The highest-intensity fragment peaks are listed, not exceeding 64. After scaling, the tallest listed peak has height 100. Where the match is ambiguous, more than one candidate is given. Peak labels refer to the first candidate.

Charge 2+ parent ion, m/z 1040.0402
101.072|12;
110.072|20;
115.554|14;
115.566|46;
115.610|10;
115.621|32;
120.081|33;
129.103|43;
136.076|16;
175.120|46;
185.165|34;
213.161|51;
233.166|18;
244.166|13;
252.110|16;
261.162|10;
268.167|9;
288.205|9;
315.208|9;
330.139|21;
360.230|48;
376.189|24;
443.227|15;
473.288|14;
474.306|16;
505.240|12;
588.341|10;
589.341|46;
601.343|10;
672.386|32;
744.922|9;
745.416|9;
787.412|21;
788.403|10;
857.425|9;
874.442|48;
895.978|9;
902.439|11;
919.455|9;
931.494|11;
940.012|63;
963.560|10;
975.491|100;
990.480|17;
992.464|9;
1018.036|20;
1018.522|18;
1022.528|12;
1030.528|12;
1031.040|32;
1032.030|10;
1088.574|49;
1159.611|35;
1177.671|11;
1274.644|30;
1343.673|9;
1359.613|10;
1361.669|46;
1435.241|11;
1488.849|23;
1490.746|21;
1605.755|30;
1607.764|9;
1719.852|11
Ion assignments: 175.120 = y1 +R, 288.205 = y2 +L, 473.288 = y4 +NA, 601.343 = y5 +Q, 672.386 = y6 +A, 787.412 = y7 +D, 874.442 = y8 +S, 975.491 = y9 +T, 1088.574 = y10 +L, 1159.611 = y11 +A, 1274.644 = y12 +D, 1361.669 = y13 +S, 213.161 = b2 +VI, 360.230 = b3 +F, 588.341 = b5 +LD, 919.455 = b8 +ESD, 990.480 = b9 +A, 1605.755 = b15, 857.425 = y8-NH3, 1343.673 = y13-H2O, 185.165 = a2, 1030.528 = precursor-H2O(2+), 233.166 = int. IF-CO, 261.162 = int. IF, 376.189 = int. FLD, 101.072 = Imm-Q, 120.081 = Imm-F, 589.341 = b5+i
Likeliest peptide: VIFLDESDALTSDAQNALR with an M+1 precursor (very strong)
Mods: none | Calculated monoisotopic mass: 2077.0328 Da | Share of listed intensity explained: 57% | Bond coverage: 15 of 18 | Source protein: Replication factor C small subunit (rfcS, Q6M044) | Position in protein: 103-121 | Organism: Methanococcus maripaludis | Order taken from the database: V1-I2, L4-D5, N16-A17

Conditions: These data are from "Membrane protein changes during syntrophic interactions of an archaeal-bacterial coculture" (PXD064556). Species in the dataset: Nitratidesulfovibrio vulgaris str. Hildenborough and Methanococcus maripaludis S2. Sample conditions: material: whole cells; medium: CCMA medium, anaerobic, 37 °C; time: stationary phase. Digestion: trypsin. Instrument: Orbitrap Exploris 480; fragmentation: HCD.